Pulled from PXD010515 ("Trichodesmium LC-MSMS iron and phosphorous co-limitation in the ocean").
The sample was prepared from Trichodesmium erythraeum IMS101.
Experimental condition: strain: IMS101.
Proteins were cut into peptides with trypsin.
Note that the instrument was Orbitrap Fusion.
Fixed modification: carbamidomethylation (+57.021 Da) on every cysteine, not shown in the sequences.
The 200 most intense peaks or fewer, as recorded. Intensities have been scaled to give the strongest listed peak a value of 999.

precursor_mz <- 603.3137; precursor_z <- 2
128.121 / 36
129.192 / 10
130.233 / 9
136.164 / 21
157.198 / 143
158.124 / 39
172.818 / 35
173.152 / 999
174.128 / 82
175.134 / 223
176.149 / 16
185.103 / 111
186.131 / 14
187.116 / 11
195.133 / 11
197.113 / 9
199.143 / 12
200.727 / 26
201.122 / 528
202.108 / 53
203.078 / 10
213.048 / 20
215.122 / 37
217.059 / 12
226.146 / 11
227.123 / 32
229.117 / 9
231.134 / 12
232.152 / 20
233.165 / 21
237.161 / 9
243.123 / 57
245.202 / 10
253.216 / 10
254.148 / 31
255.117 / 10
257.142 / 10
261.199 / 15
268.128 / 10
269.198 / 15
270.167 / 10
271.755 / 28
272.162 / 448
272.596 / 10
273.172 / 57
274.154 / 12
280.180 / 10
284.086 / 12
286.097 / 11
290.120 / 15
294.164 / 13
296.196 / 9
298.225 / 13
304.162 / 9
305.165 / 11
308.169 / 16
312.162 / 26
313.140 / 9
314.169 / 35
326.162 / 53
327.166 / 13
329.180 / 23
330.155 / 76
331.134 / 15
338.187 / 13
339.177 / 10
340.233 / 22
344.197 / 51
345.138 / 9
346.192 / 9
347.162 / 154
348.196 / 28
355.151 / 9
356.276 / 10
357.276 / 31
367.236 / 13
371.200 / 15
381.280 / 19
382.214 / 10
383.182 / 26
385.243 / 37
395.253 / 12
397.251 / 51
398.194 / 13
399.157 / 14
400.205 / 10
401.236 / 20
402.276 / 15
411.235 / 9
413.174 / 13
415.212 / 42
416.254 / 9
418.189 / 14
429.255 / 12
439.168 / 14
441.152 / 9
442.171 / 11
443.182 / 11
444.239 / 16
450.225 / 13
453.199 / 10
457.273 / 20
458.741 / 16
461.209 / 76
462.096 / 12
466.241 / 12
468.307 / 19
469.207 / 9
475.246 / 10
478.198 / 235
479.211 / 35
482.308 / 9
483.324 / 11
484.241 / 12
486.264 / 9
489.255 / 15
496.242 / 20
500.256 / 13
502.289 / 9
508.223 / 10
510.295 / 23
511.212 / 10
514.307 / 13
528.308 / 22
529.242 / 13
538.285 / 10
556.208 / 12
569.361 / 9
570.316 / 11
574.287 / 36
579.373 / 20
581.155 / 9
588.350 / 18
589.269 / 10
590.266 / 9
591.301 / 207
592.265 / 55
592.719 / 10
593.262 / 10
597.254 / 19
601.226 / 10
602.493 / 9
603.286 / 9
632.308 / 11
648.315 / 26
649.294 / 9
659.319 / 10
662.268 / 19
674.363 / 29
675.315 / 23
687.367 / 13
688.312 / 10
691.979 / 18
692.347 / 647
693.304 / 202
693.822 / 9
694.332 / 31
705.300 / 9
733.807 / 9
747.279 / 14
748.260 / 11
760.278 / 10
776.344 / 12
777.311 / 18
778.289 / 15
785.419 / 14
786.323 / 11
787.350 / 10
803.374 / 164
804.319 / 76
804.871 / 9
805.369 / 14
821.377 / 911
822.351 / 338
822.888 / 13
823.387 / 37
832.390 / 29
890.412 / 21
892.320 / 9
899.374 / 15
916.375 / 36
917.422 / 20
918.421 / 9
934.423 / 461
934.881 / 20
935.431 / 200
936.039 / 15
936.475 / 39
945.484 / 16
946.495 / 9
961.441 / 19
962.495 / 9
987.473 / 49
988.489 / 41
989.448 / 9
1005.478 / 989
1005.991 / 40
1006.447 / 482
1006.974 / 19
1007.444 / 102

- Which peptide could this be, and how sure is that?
  #1 SIALETLMGDR: confident, 99%

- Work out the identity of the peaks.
  347.162 y3, 478.198 y4, 591.301 y5, 692.347 y6, 821.377 y7, 1005.478 y9, 201.122 b2, 272.162 b3, 385.243 b4, 574.287 y5-NH3, 675.315 y6-NH3, 803.374 y7-H2O, 804.319 y7-NH3, 917.422 y8-NH3, 458.741 y8-H2O++, 987.473 y9-H2O, 988.489 y9-NH3, 254.148 b3-H2O, 367.236 b4-H2O, 314.169 ALE internal, 415.212 ALET internal, 918.421 y8-NH3 13C

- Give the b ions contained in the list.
  b2, b3 and b4.

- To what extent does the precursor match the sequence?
  The calculated m/z is 603.3134, so the error is +0.6 ppm.

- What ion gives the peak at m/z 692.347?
  Ion: y6. m/z: 692.347. Corresponds to the last 6 residues (TLMGDR), charge 1+.

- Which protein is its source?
  Arginine biosynthesis bifunctional protein ArgJ (argJ, Q11AB4), residues 161 to 171.